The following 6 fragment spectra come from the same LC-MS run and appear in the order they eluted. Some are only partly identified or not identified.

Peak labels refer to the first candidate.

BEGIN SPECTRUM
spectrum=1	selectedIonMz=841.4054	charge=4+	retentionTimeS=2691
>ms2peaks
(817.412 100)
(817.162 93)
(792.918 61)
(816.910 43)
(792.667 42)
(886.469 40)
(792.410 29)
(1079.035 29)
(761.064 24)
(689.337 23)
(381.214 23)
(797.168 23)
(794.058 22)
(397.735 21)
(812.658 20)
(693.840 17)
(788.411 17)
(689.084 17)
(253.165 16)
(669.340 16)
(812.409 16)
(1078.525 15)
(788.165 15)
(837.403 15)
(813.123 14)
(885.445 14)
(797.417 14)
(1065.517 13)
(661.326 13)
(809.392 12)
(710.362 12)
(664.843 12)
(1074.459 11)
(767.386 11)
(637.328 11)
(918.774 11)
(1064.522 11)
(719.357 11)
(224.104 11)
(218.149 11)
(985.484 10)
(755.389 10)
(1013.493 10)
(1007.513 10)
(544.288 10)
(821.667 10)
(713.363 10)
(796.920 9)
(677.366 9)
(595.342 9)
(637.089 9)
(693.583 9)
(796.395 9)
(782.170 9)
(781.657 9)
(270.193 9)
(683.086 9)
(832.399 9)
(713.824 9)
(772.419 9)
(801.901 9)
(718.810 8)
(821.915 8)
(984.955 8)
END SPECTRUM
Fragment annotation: nothing assigned
Proposed sequence: unassigned
Measured neutral mass: 3361.592 Da

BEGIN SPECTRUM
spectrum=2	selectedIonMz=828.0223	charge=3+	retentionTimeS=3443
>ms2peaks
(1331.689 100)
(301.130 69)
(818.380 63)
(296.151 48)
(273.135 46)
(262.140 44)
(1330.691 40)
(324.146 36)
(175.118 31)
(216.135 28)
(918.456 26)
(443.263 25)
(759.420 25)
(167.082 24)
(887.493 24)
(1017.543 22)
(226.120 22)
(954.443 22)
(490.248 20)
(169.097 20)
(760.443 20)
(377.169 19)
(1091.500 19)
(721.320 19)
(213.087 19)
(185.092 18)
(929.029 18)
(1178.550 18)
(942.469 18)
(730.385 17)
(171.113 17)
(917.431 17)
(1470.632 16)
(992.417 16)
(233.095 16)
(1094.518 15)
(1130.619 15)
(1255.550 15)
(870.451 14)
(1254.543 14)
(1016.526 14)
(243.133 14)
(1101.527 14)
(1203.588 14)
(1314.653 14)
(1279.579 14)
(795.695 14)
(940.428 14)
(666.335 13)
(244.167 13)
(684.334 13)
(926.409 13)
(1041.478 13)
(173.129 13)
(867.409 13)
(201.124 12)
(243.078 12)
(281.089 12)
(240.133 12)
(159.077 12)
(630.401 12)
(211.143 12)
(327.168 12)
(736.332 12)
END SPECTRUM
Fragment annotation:
262.140	y(2)
377.169	y(3)
490.248	y(4)
867.409	y(7)
954.443	y(8)
1091.500	y(9)
1279.579	y(11)
301.130	b(2)
992.417	b(9)-H3PO4
273.135	a(2)
Proposed sequence: HYT(+79.97)VGSYDSLTSHSDYVIDDK (prob. 50%); HYTVGS(+79.97)YDSLTSHSDYVIDDK (prob. 20%); HYTVGSYDS(+79.97)LTSHSDYVIDDK (prob. 15%); HYTVGSY(+79.97)DSLTSHSDYVIDDK (prob. 10%)
The peaks do not settle the modification site.
From protein: SH3 and multiple ankyrin repeat domains protein 3 (Shank3, Q4ACU6) | Measured neutral mass: 2481.045 Da

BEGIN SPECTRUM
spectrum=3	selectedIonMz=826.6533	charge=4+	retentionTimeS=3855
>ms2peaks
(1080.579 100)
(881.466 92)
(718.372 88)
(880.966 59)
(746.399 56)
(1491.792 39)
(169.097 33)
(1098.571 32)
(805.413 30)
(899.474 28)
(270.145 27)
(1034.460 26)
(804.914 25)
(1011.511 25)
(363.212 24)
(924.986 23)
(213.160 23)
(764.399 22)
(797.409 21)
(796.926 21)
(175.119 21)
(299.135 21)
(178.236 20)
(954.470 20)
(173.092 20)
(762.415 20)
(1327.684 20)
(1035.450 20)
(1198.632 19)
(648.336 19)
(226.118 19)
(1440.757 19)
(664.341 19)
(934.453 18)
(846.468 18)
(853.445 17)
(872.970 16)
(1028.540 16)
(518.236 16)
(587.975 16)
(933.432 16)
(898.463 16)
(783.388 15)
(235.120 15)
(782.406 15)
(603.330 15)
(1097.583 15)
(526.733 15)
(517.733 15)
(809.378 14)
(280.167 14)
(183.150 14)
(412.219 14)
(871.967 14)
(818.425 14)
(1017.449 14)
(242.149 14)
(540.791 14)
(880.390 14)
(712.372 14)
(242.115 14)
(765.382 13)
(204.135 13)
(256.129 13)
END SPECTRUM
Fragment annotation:
718.372	y(7)
846.468	y(8)
1080.579	y(10)
540.791	y(10) 2+
1491.792	y(14)
746.399	y(14) 2+
796.926	y(15) 2+
880.966	y(17) 2+
1011.511	y(20) 2+
173.092	b(2)
880.390	b(9)
871.967	y(17)-H2O 2+
242.115	b(3)-H3PO4
782.406	b(9)-H3PO4
853.445	b(10)-H3PO4
1034.460	b(11)-H2O
256.129	SPA internal
270.145	PAT internal
299.135	PSN internal
363.212	PHK internal
412.219	PSNI internal
881.466	y(17) 2+ isotope
Proposed sequence: TAS(+79.97)PLSTAAATMVSSSPATPSNIPHKPSQSTAK (prob. 70%); TASPLS(+79.97)TAAATMVSSSPATPSNIPHKPSQSTAK (prob. 10%); TASPLST(+79.97)AAATMVSSSPATPSNIPHKPSQSTAK (prob. 5%)
The peaks do not settle the modification site.
From protein: CAP-Gly domain-containing linker protein 1 (Clip1, Q922J3) | Measured neutral mass: 3302.584 Da

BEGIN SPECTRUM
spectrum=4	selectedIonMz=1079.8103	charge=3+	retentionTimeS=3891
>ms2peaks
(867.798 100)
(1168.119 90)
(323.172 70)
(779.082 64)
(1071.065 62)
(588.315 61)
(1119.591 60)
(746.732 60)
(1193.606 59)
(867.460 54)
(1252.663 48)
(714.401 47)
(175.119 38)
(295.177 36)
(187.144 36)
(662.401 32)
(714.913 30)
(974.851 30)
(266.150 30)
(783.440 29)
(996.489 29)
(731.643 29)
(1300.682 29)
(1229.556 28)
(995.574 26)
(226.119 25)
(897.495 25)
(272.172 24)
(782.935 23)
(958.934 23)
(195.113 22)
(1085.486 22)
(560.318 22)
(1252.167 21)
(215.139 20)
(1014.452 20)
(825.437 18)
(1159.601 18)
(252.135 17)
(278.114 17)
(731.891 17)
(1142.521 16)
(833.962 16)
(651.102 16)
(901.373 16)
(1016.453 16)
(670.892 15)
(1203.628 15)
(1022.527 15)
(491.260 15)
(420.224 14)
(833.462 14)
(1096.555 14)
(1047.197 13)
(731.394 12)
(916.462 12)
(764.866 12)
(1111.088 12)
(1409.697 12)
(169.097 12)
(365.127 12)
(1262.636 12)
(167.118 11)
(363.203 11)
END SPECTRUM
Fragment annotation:
175.119	y(1)
825.437	y(7)
1096.555	y(10)
1193.606	y(11)
215.139	b(2)
1262.636	y(12)-H3PO4
1409.697	y(13)-H3PO4
187.144	a(2)
Proposed sequence: TLYNVEEEDNTPSTHFS(+79.97)PPSSPSMVVHR (prob. 90%)
Formula: C136H206N37O51PS | Calculated mass: 3236.4122 Da | From protein: Metabotropic glutamate receptor 1 (Grm1, P97772) | Measured neutral mass: 3236.409 Da

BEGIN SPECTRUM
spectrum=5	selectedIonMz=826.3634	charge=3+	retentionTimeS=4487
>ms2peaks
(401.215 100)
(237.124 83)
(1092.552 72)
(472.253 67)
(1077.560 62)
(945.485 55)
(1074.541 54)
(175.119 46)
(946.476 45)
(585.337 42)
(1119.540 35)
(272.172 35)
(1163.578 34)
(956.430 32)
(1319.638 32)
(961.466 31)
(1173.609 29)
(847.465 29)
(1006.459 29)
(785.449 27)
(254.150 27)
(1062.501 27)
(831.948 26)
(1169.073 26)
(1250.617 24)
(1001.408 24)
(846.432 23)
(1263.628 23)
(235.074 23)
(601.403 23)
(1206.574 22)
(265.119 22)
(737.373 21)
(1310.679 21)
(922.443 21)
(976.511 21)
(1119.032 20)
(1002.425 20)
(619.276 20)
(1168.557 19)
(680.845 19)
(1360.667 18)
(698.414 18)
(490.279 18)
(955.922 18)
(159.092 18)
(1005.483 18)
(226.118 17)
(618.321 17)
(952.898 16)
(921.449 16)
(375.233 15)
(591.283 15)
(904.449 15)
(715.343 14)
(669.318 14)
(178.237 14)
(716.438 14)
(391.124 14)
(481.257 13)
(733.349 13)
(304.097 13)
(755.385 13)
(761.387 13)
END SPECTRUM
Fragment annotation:
175.119	y(1)
375.233	y(3)
601.403	y(5)
716.438	y(6)
847.465	y(7)
976.511	y(8)
1077.560	y(9)
1263.628	y(11)
1360.667	y(12)
680.845	y(12) 2+
698.414	y(6)-H2O
715.343	y(13)-H3PO4 2+
1001.408	y(17)-NH3 2+
755.385	b(7)-H3PO4
Proposed sequence: SRQSLNS(+79.97)PS(+79.97)PGETEMDLLVTR (prob. 60%); S(+79.97)RQSLNSPS(+79.97)PGETEMDLLVTR (prob. 20%); SRQS(+79.97)LNSPS(+79.97)PGETEMDLLVTR (prob. 10%)
The peaks do not settle the modification site.
Measured neutral mass: 2476.068 Da

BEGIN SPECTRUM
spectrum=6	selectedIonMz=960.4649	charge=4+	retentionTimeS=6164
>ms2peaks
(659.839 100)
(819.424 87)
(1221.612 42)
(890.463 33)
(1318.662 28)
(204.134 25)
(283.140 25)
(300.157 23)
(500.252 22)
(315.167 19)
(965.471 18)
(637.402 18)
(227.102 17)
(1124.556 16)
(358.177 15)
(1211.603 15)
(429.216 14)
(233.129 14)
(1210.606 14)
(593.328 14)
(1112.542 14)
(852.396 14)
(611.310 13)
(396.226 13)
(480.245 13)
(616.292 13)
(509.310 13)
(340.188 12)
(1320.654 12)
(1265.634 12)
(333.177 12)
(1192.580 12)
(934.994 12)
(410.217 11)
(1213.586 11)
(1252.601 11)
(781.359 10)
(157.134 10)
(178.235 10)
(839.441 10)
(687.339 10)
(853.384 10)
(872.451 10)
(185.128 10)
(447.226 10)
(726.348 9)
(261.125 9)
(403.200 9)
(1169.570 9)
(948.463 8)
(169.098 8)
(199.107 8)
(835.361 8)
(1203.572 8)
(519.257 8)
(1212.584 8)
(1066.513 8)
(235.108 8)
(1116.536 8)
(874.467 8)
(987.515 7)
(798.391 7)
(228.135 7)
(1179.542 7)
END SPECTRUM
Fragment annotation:
204.134	y(2)
333.177	y(3)
480.245	y(4)
593.328	y(5)
819.424	y(7)
410.217	y(7) 2+
890.463	y(8)
1124.556	y(10)
1221.612	y(11)
611.310	y(11) 2+
1318.662	y(12)
659.839	y(12) 2+
185.128	b(2)
300.157	b(3)
447.226	b(4)
852.396	b(8)
965.471	b(9)
1112.542	b(10)
1213.586	b(11)
315.167	y(3)-H2O
872.451	y(8)-H2O
429.216	b(4)-H2O
835.361	b(8)-NH3
157.134	a(2)
169.098	AP internal
199.107	TP internal
227.102	PE internal
228.135	NL internal
233.129	PY-CO internal
235.108	FS internal
261.125	PY internal
283.140	PGQ internal
340.188	PEL internal
358.177	PPY internal
396.226	PGQL internal
403.200	FTPG internal
500.252	PPYAA internal
509.310	PGQLL internal
637.402	PGQLLK internal
Proposed sequence: IADFGFSNLFTPGQLLKTWC(+57.02)GS(+79.97)PPYAAPELFEGK (prob. 50%); IADFGFSNLFTPGQLLKT(+79.97)WC(+57.02)GSPPYAAPELFEGK (prob. 25%); IADFGFSNLFT(+79.97)PGQLLKTWC(+57.02)GSPPYAAPELFEGK (prob. 10%)
The peaks do not settle the modification site.
From protein: Serine/threonine-protein kinase SIK3 (Sik3, Q6P4S6) | Measured neutral mass: 3837.830 Da

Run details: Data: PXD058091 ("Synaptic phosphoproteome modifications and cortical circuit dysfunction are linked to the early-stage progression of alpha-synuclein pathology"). Sample organism: Mus musculus. Experimental condition: strain: C57; material: sensorimotor cortex homogenate; treatment: monomeric alpha-synuclein (control); time: 3 months post-injection; extract: phosphopeptide enrichment (PolyMAC). Digested with trypsin. Which instrument and fragmentation? Orbitrap Fusion Lumos and HCD.